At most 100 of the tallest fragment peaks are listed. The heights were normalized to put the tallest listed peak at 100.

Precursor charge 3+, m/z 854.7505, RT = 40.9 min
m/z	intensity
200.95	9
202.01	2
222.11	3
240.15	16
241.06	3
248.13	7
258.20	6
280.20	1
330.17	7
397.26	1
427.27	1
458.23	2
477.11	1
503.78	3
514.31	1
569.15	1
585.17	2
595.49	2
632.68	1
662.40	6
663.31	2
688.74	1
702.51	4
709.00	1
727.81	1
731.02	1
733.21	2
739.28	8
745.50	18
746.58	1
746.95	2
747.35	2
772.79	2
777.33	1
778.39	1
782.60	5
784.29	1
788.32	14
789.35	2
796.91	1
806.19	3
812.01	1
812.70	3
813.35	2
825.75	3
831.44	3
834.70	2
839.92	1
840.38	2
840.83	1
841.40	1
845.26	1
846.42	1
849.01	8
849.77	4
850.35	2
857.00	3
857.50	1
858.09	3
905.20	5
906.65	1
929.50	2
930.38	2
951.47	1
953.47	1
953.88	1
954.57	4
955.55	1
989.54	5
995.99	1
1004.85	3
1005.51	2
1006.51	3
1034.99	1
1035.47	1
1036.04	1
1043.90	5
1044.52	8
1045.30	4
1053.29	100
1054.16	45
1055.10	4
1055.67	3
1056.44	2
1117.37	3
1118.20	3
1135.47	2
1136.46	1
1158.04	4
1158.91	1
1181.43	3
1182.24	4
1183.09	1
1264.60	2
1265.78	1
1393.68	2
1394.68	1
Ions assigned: 248.13: y2 +TK, 662.40: y5 +REE, 1006.51: y8 +TKD, 503.78: y8++, 1135.47: y9 +E, 1264.60: y10 +E, 1393.68: y11 +E, 1053.29: y18++, 702.51: y18+++, 745.50: y19+++ +K, 788.32: y20+++ +E, 200.95: b2 +AE, 330.17: b3 +E, 1158.04: b20++, 989.54: y8-NH3, 739.28: y19-H2O+++, 849.01: parent-H2O+++, 663.31: y5 13C, 1136.46: y9 13C, 1265.78: y10 13C, 1394.68: y11 13C
First choice: AEEKPTVESVVEEETKDREETK
Confidence in the match: confident
Modified residues: none
Error: -1.9 ppm
Bond coverage: 9 of 21
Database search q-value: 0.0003
Observed mass: 2561.230 Da

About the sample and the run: Species sampled: Arabidopsis thaliana. Recorded for this sample: genotype: DCS5 overexpression (YFP tag); treatment: immunoprecipitation bait DCS5 (YFP tag). The proteins had been digested by trypsin. Measured on Orbitrap Fusion (HCD). Fragment tolerance: 0.5 m/z.